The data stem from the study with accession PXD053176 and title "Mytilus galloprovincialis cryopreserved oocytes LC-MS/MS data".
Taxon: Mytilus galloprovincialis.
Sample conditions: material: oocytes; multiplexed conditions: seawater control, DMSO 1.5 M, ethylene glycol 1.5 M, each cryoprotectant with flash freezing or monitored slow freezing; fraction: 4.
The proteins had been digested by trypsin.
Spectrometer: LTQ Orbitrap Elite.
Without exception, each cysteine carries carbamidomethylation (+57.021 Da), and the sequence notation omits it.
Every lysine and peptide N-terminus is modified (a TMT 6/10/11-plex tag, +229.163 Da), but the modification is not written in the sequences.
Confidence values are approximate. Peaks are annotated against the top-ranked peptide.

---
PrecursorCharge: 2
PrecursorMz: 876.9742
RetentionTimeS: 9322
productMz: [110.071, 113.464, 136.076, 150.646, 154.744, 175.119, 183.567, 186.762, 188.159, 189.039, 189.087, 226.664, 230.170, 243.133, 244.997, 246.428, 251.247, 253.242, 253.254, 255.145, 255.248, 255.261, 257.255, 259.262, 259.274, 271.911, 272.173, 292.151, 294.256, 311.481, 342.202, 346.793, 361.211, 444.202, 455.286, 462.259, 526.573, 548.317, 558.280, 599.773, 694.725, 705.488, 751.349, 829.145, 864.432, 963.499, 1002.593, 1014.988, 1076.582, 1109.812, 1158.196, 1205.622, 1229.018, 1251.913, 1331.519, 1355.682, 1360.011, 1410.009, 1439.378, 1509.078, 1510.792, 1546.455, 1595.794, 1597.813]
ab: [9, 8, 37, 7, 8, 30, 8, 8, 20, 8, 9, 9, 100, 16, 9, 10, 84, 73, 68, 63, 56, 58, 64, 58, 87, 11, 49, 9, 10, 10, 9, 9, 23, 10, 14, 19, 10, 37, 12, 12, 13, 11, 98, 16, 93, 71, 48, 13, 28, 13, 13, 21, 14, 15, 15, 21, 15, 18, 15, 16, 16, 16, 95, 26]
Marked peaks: 175.119: y1 +R | 272.173: y2 +P | 548.317: y4 +YL | 1002.593: y8 | 361.211: b1 +M | 462.259: b2 +T | 751.349: b5 +SSD | 864.432: b6 +L | 963.499: b7 +V | 1076.582: b8 +I | 1205.622: b9 +E | 255.145: y2-NH3 | 342.202: int VIE | 455.286: int LVIE | 136.076: imm(Y) | 230.170: whole tag
Matches:
- MTSSDLVIEYLPR, confident, 99%
Modifications: only the fixed ones
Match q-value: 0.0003
Observed mass: 1751.934 Da
Stretches of unproven order: S3-D5, Y10-L11